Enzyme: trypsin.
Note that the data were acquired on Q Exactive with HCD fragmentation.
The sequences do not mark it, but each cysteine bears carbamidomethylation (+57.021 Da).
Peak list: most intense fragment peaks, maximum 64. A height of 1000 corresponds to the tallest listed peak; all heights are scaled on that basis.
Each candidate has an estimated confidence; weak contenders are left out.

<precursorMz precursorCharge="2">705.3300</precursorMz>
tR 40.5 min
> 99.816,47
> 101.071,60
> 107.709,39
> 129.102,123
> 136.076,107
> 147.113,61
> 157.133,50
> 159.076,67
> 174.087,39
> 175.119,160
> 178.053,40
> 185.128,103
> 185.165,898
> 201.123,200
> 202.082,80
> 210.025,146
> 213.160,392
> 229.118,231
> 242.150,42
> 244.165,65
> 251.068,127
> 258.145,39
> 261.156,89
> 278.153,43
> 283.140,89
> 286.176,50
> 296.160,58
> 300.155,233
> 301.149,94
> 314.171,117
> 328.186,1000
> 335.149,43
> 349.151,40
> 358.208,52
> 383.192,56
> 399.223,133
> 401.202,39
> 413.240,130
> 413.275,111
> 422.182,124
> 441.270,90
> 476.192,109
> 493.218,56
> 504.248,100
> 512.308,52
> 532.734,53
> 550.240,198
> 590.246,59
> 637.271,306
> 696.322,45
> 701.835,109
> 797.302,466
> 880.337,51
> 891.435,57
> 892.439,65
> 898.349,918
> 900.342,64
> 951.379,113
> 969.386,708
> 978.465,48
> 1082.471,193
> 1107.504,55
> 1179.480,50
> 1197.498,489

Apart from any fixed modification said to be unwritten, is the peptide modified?
No reportable modification.

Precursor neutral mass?
(m/z − 1.00728) × 2 = 1408.645 Da.

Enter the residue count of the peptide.
Residues: 13.

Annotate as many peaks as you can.
175.119 is y1 +R, 335.149 is y2 +C, 422.182 is y3 +S, 493.218 is y4 +A, 550.240 is y5 +G, 637.271 is y6 +S, 797.302 is y7 +C, 898.349 is y8 +T, 969.386 is y9 +A, 1082.471 is y10 +L, 1197.498 is y11 +D, 213.160 is b2 +LV, 328.186 is b3 +D, 441.270 is b4 +L, 512.308 is b5 +A, 476.192 is y4-NH3, 880.337 is y8-H2O, 951.379 is y9-H2O, 532.734 is y10-H2O^2, 1179.480 is y11-H2O, 590.246 is y11-H2O^2, 185.165 is a2, 413.275 is a4, 696.322 is prec-H2O^2, 157.133 is LA-CO internal, 159.076 is AS internal, 185.128 is LA internal, 201.123 is DL-CO internal, 229.118 is DL internal, 286.176 is LAT internal, 300.155 is DLA internal, 399.223 is VDLA internal, 401.202 is DLAT internal

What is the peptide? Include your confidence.
LVDLATCSGASCR
Confidence: confident
Runners-up: none

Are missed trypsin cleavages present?
No missed sites.

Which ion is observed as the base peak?
m/z 328.186 is b3: the first 3 residues (LVD), charge 1+.

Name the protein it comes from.
Sulfatase N-terminal domain-containing protein (PLOB_00033185, A0ABN8NZ64), residues 495 to 507.

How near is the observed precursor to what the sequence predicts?
Using the theoretical m/z of 705.3292, one obtains an error of +1.1 ppm.